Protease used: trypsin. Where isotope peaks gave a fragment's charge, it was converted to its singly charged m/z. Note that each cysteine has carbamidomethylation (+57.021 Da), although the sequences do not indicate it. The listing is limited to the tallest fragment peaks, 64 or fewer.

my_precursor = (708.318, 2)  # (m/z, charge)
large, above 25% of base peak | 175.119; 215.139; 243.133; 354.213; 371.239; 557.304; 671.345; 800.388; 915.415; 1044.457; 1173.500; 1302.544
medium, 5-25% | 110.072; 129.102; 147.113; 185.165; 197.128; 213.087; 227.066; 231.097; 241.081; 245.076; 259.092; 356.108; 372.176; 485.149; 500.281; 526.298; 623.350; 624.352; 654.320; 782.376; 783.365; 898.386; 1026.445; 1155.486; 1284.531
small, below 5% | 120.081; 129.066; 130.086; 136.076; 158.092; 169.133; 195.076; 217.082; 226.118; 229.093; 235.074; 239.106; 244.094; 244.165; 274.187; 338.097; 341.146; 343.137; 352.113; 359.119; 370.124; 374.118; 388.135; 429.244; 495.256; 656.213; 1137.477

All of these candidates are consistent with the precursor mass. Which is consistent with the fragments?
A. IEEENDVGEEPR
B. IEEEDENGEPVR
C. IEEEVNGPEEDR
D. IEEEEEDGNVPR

Chosen: B (IEEEDENGEPVR). b and y ions matched: 7 for A, 13 for B, 7 for C and 8 for D.

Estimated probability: 0.99
Annotation: y(1)-NH3 at 158.09 | PV-CO internal at 169.13 | y(1) at 175.12 | PV internal at 197.13 | a(2) at 215.14 | ED-CO internal at 217.08 | ED-H2O internal at 227.07 | EE-CO internal at 231.10 | EE-H2O internal at 241.08 | b(2) at 243.13 | EN internal at 244.09 | ED internal at 245.08 | EE internal at 259.09 | y(2) at 274.19 | y(3)-NH3 at 354.21 | EED-H2O internal at 356.11 | DEN internal at 359.12 | EEE-H2O internal at 370.12 | y(3) at 371.24 | b(3) at 372.18 | EED internal at 374.12 | EEE internal at 388.14 | y(4) at 500.28 | y(5) at 557.30 | y(6)-NH3 at 654.32 | y(6) at 671.35 | y(7)-H2O at 782.38 | y(7)-NH3 at 783.37 | y(7) at 800.39 | y(8)-NH3 at 898.39 | y(8) at 915.42 | y(9)-H2O at 1026.45 | y(9) at 1044.46 | y(10)-H2O at 1155.49 | y(10) at 1173.50 | y(11)-H2O at 1284.53 | y(11) at 1302.54